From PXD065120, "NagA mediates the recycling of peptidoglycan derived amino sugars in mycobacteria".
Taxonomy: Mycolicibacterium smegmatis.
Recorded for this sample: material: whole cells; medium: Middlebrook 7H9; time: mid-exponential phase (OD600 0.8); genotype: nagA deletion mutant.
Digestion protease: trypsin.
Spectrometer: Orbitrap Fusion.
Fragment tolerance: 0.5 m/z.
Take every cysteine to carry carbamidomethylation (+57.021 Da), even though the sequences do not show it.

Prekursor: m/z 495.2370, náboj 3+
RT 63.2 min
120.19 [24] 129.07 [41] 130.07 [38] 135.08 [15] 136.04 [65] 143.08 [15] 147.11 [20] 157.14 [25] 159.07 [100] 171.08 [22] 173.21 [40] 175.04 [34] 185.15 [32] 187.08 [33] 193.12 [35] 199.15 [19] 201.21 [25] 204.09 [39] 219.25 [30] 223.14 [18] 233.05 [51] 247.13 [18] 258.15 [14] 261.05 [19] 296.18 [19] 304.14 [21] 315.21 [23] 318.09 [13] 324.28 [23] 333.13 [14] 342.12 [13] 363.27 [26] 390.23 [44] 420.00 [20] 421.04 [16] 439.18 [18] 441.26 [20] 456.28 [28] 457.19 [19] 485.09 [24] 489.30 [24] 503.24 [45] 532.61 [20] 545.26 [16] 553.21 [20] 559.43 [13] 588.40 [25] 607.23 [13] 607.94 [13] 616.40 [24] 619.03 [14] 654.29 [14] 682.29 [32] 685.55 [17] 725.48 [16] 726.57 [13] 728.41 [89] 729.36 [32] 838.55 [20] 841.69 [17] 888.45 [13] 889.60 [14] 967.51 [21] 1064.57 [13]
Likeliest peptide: HWDNEWLIGEGK (confidence 0.99)
Calculated monoisotopic mass: 1482.6892 Da; Explained intensity: 30%; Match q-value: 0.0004; Order not shown by the fragments: H1-W2
Peak assignments: 159.07 [Imm-W], 503.24 [y5], 390.23 [y4], 129.07 [y1-H2O], 204.09 [y2], 682.29 [b5], 616.40 [y6], 489.30 [parent-H2O^3], 324.28 [b2], 315.21 [y3-H2O], 553.21 [b4], 147.11 [y1], 296.18 [a2], 439.18 [b3], 654.29 [a5], 333.13 [y3]